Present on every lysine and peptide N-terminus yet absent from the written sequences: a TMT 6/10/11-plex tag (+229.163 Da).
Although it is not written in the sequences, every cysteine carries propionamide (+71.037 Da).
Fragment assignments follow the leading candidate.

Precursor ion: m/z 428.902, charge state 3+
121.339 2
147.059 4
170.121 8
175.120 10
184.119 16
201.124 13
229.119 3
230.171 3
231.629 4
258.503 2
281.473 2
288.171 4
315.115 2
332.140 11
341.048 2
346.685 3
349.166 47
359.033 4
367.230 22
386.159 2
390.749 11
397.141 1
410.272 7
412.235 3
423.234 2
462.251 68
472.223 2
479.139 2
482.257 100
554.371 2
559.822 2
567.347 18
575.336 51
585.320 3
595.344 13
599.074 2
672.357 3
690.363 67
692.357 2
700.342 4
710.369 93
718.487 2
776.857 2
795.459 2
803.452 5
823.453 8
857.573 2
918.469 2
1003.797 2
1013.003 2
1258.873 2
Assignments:
y1 +R	175.120
y2 +C	349.166
y3 +I	462.251
y3^2	231.629
y4 +L	575.336
y4^2	288.171
y5 +D	690.363
y6 +L	803.452
y7 +D	918.469
b1 +H	367.230
b1^2	184.119
b2 +D	482.257
b3 +L	595.344
b4 +D	710.369
b5 +L	823.453
b5^2	412.235
y2-NH3	332.140
y5-H2O	672.357
b4-H2O	692.357
b4-H2O^2	346.685
a3	567.347
a5	795.459
DL-CO internal	201.124
DL internal	229.119
intact tag	230.171
Peptide call: HDLDLICR
Est. probability: 0.99
Elemental formula: C52[13C]4H94N15[15N]O16S | Explained intensity: 89% | Bonds covered: 7 of 7 | Measured neutral mass: 1283.684 Da

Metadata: The origin of the sample is Mus musculus. Conditions of this sample: material: brain myelin; mixed conditions: wild type and FA2H knockout at 6, 13 and 17 months. Cleavage enzyme: trypsin. Instrument for these spectra: LTQ Orbitrap Velos. Note that fragments of known charge are reported as if singly charged.